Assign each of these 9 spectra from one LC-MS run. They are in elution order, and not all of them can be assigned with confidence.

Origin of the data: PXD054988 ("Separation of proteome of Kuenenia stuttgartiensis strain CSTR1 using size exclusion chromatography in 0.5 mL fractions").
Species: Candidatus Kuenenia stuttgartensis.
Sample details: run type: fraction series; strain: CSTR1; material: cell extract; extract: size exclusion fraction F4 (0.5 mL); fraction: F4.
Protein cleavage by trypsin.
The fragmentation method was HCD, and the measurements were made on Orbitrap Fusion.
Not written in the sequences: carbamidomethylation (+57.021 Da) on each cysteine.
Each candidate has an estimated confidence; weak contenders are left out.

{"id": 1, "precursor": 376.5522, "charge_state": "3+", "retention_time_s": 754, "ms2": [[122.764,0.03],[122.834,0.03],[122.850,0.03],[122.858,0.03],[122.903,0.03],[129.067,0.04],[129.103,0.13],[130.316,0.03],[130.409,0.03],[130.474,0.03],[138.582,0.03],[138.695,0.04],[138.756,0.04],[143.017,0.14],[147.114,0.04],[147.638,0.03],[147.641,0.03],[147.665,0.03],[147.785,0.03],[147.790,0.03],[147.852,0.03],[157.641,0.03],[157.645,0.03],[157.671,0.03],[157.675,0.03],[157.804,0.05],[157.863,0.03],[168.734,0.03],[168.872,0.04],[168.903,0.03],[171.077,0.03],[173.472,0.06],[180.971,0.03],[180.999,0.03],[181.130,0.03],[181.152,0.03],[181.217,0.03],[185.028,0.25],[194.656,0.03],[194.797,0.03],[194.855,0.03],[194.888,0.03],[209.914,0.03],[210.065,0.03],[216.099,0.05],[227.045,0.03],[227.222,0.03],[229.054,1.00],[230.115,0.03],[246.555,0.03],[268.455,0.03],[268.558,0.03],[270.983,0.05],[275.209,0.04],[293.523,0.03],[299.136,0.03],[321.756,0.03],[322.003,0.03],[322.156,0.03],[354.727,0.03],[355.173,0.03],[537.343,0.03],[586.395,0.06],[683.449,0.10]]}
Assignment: TNTQPPTIKK
How sure: 0.90
Other possibilities: none
Bond coverage: 5 of 9; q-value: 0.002; Residues whose order the peaks leave open: T1-N2, T3-Q4, P6-I8
Peak annotations: 129.103 (y1-H2O), 683.449 (y6), 586.395 (y5), 216.099 (b2), 275.209 (y2), 147.114 (y1), 299.136 (b3-H2O)

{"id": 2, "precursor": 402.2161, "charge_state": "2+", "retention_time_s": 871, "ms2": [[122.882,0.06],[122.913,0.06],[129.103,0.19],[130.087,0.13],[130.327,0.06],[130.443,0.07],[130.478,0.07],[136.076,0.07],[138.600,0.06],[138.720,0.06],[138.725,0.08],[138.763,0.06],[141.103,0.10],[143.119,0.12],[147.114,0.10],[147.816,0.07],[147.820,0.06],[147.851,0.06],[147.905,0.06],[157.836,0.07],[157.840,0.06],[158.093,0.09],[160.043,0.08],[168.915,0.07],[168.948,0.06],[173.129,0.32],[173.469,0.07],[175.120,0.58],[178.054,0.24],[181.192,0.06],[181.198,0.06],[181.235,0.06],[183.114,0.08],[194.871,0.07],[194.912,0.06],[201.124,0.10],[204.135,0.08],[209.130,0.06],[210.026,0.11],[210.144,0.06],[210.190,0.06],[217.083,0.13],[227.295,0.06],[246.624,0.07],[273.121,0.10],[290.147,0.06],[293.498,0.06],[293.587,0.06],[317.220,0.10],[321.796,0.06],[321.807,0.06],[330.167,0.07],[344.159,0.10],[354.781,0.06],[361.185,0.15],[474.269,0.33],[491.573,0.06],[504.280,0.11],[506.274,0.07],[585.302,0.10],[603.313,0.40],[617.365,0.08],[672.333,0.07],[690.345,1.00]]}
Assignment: ISELADR
How sure: 0.99
Other possibilities: none
Bond coverage: 6 of 6; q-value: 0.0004; Taxon: Kuenenia stuttgartiensis; Residues whose order the peaks leave open: none
Peak annotations: 690.345 (y6), 175.120 (y1), 603.313 (y5), 474.269 (y4), 173.129 (a2), 361.185 (y3), 217.083 (internal-SE), 585.302 (y5-H2O), 273.121 (y2-NH3), 344.159 (y3-NH3), 201.124 (b2), 158.093 (y1-NH3), 183.114 (b2-H2O), 672.333 (y6-H2O), 330.167 (b3), 290.147 (y2)

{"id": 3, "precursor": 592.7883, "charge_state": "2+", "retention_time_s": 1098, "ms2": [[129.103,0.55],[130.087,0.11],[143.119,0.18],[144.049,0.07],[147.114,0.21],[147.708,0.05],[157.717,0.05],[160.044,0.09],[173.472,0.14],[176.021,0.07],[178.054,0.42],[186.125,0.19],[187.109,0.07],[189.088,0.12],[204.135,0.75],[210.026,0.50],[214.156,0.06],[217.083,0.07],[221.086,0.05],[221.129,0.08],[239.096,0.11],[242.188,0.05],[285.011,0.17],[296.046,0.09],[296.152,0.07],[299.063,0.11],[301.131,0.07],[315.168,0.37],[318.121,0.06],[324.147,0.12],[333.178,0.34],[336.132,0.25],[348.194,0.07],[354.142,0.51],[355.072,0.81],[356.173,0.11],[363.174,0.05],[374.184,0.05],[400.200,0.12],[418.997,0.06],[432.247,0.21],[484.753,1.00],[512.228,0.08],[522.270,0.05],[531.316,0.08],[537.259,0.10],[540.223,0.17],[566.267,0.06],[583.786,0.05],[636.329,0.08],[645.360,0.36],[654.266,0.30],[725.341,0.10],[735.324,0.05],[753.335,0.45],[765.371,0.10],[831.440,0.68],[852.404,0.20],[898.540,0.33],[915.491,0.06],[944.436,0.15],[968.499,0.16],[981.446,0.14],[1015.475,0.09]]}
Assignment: SEHWNVVEGK
How sure: 0.99
Other possibilities: none
Bond coverage: 8 of 9; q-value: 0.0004; Taxon: Kuenenia stuttgartiensis; Residues whose order the peaks leave open: S1-E2
Peak annotations: 484.753 (y8(2+)), 204.135 (y2), 831.440 (y7), 129.103 (y1-H2O), 354.142 (b3), 753.335 (b6), 315.168 (y3-H2O), 645.360 (y6), 333.178 (y3), 654.266 (b5), 336.132 (b3-H2O), 432.247 (y4), 147.114 (y1), 852.404 (b7), 186.125 (y2-H2O), 540.223 (b4), 968.499 (y8), 981.446 (b8), 400.200 (internal-WNV), 324.147 (internal-HW), 189.088 (a2), 130.087 (y1-NH3), 537.259 (internal-HWNV), 725.341 (a6), 531.316 (y5), 512.228 (a4), 301.131 (internal-WN), 296.152 (internal-HW-CO), 187.109 (y2-NH3), 217.083 (b2), 583.786 (p-H2O(2+)), 735.324 (b6-H2O)

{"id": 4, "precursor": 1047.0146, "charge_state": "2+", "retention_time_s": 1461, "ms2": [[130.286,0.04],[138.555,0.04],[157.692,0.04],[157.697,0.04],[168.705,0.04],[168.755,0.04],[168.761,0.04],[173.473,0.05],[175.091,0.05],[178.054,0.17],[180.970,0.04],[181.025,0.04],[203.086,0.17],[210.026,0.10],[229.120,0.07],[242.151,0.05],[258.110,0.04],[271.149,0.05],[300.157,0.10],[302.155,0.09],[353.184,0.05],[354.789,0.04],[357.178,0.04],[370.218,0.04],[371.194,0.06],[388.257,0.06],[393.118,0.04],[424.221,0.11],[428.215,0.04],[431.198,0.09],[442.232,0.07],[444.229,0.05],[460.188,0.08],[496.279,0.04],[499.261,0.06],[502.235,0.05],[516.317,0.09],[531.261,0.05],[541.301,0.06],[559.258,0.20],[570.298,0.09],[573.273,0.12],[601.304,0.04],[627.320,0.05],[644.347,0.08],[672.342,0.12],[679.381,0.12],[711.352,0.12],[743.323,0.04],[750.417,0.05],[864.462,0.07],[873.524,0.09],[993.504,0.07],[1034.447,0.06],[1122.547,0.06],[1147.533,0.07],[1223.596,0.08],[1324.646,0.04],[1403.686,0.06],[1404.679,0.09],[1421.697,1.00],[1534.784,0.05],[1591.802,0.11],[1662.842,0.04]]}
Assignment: AMVEAGLPTTEENAYQLQK
How sure: 0.99
Other possibilities: none
Bond coverage: 15 of 18; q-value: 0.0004; Taxon: Kuenenia stuttgartiensis; Residues whose order the peaks leave open: A1-M2, L17-K19
Peak annotations: 1421.697 (y12), 559.258 (b6), 203.086 (b2), 672.342 (b7), 679.381 (y5), 711.352 (y12(2+)), 1591.802 (y14), 300.157 (internal-VEA), 431.198 (b4), 516.317 (y4), 302.155 (b3), 1404.679 (y12-NH3), 644.347 (a7), 1223.596 (y10), 993.504 (y8), 229.120 (internal-VE), 864.462 (y7), 388.257 (y3), 371.194 (internal-EAGL), 1403.686 (y12-H2O), 1122.547 (y9), 750.417 (y6), 175.091 (a2), 242.151 (internal-QL), 502.235 (b5), 531.261 (a6), 1534.784 (y13), 258.110 (internal-EAG), 1662.842 (y15), 1324.646 (y11), 357.178 (internal-VEAG)

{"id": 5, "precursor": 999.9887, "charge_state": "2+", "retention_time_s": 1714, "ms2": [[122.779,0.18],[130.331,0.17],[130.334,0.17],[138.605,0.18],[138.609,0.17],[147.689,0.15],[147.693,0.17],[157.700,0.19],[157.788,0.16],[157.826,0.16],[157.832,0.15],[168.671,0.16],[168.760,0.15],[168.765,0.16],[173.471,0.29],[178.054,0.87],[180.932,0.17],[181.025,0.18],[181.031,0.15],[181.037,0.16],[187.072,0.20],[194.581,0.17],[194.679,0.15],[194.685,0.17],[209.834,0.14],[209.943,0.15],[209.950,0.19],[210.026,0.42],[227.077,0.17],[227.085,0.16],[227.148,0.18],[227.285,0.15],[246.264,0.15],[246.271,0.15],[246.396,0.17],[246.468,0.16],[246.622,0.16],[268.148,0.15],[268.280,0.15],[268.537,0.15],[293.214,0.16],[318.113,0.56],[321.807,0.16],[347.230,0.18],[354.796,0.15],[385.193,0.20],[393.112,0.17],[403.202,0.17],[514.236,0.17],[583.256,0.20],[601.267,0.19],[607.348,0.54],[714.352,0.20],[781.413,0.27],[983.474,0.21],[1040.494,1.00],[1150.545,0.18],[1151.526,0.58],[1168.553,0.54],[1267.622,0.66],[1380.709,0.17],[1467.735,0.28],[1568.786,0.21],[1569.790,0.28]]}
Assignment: EGMITSLVQGSDSSPYSIK
How sure: 0.99
Other possibilities: none
Bond coverage: 12 of 18; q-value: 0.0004; Taxon: Kuenenia stuttgartiensis; Residues whose order the peaks leave open: E1-G2, S11-D12, P15-Y16, S17-K19
Peak annotations: 1040.494 (y10), 1267.622 (y12), 1151.526 (y11-NH3), 318.113 (b3), 607.348 (y5), 1168.553 (y11), 1467.735 (y14), 1569.790 (y15 M+1), 781.413 (y7), 983.474 (y9), 1568.786 (y15), 187.072 (b2), 714.352 (b7-H2O), 601.267 (b6-H2O), 347.230 (y3), 1150.545 (y11-H2O), 1380.709 (y13), 514.236 (b5-H2O), 403.202 (internal-GMIT)

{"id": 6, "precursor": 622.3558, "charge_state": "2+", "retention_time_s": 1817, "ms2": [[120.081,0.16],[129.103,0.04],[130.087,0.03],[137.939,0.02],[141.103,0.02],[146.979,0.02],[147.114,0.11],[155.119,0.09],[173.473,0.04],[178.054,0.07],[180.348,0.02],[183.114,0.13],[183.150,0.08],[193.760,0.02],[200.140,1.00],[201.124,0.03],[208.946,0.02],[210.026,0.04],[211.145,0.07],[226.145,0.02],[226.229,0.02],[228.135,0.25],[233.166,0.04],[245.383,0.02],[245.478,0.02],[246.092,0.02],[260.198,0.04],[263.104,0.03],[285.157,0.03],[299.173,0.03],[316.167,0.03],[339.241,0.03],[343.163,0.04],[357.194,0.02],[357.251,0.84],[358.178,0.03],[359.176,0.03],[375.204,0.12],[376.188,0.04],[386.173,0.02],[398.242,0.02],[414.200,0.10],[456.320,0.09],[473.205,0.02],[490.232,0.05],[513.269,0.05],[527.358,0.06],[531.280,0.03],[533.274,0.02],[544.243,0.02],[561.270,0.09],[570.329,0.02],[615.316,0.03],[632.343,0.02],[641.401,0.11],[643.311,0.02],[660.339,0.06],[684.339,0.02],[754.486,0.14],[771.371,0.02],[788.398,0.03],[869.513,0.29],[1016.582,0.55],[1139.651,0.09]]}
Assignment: NLFDLNAVPIK
How sure: 0.99
Other possibilities: none
Bond coverage: 9 of 10; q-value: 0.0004; Taxon: Kuenenia stuttgartiensis; Residues whose order the peaks leave open: N1-L2
Peak annotations: 200.140 (a2), 357.251 (y3), 1016.582 (y9), 869.513 (y8), 228.135 (b2), 120.081 (F immonium), 754.486 (y7), 375.204 (b3), 147.114 (y1), 641.401 (y6), 414.200 (internal-DLNA), 456.320 (y4), 183.150 (internal-PI-CO), 211.145 (internal-PI), 527.358 (y5), 490.232 (b4), 129.103 (y1-H2O), 343.163 (internal-DLN), 260.198 (y2), 376.188 (internal-LFD), 299.173 (internal-LNA), 285.157 (internal-NAV), 358.178 (b3-NH3), 339.241 (y3-H2O), 130.087 (y1-NH3), 263.104 (internal-FD), 788.398 (b7), 771.371 (b7-NH3), 357.194 (b3-H2O), 473.205 (b4-NH3), 398.242 (internal-LNAV)

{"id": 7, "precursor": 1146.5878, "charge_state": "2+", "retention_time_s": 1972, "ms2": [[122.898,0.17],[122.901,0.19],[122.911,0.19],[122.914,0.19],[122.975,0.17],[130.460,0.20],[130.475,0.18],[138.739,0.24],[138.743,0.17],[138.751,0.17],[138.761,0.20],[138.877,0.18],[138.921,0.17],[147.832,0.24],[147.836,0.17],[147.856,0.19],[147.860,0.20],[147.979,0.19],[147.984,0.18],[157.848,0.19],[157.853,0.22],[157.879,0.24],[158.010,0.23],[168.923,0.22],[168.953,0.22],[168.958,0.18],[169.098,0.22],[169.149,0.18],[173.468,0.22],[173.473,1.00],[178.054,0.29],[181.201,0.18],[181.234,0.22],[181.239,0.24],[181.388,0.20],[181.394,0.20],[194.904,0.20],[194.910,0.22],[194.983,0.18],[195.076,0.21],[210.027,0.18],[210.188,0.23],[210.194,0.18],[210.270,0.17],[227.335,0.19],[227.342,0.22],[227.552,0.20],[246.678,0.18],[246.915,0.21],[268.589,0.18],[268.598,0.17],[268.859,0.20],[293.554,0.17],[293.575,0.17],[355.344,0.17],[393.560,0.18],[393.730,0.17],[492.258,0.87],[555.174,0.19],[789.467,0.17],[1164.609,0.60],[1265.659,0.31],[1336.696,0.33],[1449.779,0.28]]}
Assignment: WVNTQDVLATPYDIAIPGYR
How sure: 0.90
Other possibilities: none
Bond coverage: 6 of 19; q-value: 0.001; Taxon: Kuenenia stuttgartiensis; Residues whose order the peaks leave open: W1-V7, P11-D13, I14-I16, P17-R20
Peak annotations: 492.258 (y4), 1164.609 (y10), 1336.696 (y12), 1265.659 (y11), 1449.779 (y13), 789.467 (y7)

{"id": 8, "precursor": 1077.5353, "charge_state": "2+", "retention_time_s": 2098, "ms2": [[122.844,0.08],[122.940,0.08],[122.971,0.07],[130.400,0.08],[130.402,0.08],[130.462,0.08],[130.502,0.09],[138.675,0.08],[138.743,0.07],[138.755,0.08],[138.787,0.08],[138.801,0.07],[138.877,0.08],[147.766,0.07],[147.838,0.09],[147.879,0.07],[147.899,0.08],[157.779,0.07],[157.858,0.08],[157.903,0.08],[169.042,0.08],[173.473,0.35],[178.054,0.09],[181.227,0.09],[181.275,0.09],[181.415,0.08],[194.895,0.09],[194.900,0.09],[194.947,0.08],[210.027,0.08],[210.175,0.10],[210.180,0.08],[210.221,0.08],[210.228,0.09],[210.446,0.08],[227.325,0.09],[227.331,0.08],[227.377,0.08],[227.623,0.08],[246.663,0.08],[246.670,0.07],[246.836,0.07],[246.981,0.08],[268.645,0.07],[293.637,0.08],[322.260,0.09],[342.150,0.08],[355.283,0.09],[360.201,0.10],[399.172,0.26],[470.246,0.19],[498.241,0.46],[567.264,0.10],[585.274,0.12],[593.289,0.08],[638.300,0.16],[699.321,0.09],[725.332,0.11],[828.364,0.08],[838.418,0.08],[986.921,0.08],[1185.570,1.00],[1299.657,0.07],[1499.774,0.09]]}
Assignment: (pyro)-QMVGVSASLIPFLEHSDANR
How sure: 0.90
Other possibilities: none
Bond coverage: 8 of 19; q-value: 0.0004; Taxon: Kuenenia stuttgartiensis; Residues whose order the peaks leave open: Q1-V3, A7-I10, P11-L13, H15-D17, A18-R20
Peak annotations: 1185.570 (y10), 498.241 (b5), 399.172 (b4), 470.246 (a5), 638.300 (b7-H2O), 585.274 (b6), 725.332 (b8-H2O), 567.264 (b6-H2O), 360.201 (y3), 699.321 (y6), 828.364 (y7), 342.150 (b3), 838.418 (b9-H2O), 593.289 (y10(2+))

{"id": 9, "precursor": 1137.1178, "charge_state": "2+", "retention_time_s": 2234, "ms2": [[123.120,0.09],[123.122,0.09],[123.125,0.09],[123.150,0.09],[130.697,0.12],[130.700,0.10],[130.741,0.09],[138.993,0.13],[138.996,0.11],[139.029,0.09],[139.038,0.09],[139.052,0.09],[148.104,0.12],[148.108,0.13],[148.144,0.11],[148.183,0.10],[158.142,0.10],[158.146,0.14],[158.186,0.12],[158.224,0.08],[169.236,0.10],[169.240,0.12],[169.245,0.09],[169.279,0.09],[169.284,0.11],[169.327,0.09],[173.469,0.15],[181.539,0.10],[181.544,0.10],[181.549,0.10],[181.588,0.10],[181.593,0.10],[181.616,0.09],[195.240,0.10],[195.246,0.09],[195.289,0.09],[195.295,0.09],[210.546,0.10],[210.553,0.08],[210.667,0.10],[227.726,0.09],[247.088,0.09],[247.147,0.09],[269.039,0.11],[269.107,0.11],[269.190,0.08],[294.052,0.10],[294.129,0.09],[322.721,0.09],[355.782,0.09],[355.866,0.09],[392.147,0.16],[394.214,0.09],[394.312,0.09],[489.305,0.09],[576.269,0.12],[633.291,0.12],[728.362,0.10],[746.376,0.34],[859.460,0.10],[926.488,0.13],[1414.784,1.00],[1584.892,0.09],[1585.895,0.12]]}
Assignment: AIFEDLGIPLSSIELADLGTAK
How sure: 0.60
Other possibilities: none
Peak annotations: 1414.784 (y14), 746.376 (b7), 392.147 (internal-FED), 1585.895 (y16 M+1), 576.269 (b5), 859.460 (b8), 728.362 (b7-H2O), 1584.892 (y16), 489.305 (y5)